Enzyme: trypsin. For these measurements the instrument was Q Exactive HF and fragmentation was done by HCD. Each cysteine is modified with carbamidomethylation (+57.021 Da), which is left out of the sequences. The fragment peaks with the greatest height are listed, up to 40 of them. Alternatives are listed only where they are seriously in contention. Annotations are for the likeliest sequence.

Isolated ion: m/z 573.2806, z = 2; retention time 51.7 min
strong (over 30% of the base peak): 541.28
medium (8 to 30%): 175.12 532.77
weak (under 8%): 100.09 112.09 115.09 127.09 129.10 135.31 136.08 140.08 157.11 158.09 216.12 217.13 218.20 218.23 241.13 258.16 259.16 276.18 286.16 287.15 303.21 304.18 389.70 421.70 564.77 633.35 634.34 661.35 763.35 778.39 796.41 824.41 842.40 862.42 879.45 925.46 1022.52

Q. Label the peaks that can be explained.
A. 175.12 -> y1 | 842.40 -> y6 | 421.70 -> y6++ | 304.18 -> b2 | 661.35 -> b5 | 824.41 -> b6 | 157.11 -> y1-H2O | 158.09 -> y1-NH3 | 778.39 -> y6-CH4SO | 389.70 -> y6-CH4SO++ | 925.46 -> y7-CH4SO | 287.15 -> b2-NH3 | 241.13 -> b4-NH3++ | 276.18 -> a2 | 633.35 -> a5 | 796.41 -> a6 | 541.28 -> precursor-CH4SO++ | 564.77 -> precursor-NH3++ | 112.09 -> imm R-NH3 | 136.08 -> imm Y

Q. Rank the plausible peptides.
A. RFPPYYM[Oxidation]R, very strong, 99%

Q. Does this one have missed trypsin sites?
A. Yes, 1; the enzyme did not cut after R1.